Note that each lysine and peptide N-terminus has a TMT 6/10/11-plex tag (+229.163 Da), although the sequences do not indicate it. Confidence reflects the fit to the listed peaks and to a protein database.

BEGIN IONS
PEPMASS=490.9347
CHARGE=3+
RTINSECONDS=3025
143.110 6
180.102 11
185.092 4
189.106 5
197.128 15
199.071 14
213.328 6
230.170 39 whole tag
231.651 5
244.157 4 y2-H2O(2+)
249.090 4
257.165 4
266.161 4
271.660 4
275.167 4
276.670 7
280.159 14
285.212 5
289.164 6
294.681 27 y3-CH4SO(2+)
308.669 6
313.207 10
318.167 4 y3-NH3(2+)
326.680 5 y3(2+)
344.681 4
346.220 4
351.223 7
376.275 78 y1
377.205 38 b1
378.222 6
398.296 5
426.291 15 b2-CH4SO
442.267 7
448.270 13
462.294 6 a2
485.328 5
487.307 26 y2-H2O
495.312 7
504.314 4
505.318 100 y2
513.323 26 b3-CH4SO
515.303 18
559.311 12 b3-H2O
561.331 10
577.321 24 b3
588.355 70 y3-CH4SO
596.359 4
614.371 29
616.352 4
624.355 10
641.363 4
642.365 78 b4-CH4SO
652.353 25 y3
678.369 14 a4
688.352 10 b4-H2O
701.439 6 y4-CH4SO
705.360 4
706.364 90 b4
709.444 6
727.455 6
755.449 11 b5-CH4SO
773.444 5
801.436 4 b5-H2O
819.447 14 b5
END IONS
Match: M(+15.99)LSEIM(+15.99)EK
Chance of being right: 0.99
PTMs: oxidation on M1 and oxidation on M6
Chemical formula: C57[13C]8H113N11[15N]2O20S2
Calculated mass: 1469.7875 Da
Mass error: -3.6 ppm
Intensity explained: 71%
Bond coverage: 6 of 7
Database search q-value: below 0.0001
Observed mass: 1469.782 Da

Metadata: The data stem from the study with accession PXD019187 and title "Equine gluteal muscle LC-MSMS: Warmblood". Source organism: Equus caballus. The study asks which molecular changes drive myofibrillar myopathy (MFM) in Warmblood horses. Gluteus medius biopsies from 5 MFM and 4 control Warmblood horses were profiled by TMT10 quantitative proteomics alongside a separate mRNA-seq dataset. The sample: strain: Warmblood; material: gluteus medius muscle; mixed groups: myofibrillar myopathy and control horses in one TMT10 set; extract: RIPA buffer protein extract, tryptic peptides. Cleaved with trypsin. The spectra were recorded on Q Exactive HF.